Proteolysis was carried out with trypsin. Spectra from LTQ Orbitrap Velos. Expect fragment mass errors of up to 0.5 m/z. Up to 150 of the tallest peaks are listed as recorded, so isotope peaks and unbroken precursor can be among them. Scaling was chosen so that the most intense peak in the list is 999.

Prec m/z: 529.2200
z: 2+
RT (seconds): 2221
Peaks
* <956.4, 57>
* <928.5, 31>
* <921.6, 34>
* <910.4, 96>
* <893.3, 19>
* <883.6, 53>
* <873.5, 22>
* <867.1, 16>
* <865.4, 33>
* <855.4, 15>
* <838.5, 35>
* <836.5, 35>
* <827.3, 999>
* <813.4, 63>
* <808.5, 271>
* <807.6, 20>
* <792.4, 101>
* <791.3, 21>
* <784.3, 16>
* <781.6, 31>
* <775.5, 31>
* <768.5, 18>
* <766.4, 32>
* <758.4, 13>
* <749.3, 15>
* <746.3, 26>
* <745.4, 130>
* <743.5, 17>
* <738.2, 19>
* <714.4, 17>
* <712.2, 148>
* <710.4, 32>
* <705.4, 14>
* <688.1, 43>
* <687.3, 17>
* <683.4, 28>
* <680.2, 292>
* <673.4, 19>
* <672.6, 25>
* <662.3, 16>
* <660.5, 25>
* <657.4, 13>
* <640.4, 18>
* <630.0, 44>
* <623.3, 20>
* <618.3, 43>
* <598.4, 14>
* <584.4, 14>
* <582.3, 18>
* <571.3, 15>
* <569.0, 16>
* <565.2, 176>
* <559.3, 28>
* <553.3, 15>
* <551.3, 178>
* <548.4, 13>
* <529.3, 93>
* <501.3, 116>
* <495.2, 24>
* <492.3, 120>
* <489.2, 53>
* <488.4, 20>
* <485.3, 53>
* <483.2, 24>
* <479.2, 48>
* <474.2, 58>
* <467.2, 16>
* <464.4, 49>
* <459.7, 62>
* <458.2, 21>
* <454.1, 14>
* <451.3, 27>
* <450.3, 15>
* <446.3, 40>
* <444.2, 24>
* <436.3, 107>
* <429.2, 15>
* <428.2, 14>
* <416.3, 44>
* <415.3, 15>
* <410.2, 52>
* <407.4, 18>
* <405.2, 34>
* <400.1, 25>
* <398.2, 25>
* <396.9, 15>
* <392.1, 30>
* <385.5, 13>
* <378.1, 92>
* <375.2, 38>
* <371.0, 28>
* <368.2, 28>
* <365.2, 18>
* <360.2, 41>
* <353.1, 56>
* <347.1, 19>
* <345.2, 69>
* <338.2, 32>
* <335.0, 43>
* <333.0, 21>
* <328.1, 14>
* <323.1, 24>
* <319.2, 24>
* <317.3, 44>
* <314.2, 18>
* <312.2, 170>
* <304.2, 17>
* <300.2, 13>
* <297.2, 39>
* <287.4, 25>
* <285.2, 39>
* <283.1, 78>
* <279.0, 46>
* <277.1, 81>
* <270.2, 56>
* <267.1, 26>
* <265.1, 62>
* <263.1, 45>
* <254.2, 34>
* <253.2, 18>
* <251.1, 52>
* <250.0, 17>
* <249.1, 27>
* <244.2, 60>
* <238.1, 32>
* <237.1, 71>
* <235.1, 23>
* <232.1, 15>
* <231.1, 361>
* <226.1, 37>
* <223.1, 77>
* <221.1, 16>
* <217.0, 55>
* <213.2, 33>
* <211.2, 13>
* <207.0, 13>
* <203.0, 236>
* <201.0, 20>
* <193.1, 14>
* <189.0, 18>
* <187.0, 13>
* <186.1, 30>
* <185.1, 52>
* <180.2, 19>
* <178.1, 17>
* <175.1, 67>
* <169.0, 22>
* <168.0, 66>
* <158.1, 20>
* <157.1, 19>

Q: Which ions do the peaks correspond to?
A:
175.1	y1 +R
436.3	y3 +TC[Carbamidomethyl]
551.3	y4 +D
680.2	y5 +E
827.3	y6 +F
956.4	y7 +E
231.1	b2 +TE
378.1	b3 +F
213.2	b2-H2O
360.2	b3-H2O
489.2	b4-H2O
203.0	a2

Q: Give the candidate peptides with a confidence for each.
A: TEFEDTC[Carbamidomethyl]R (99%)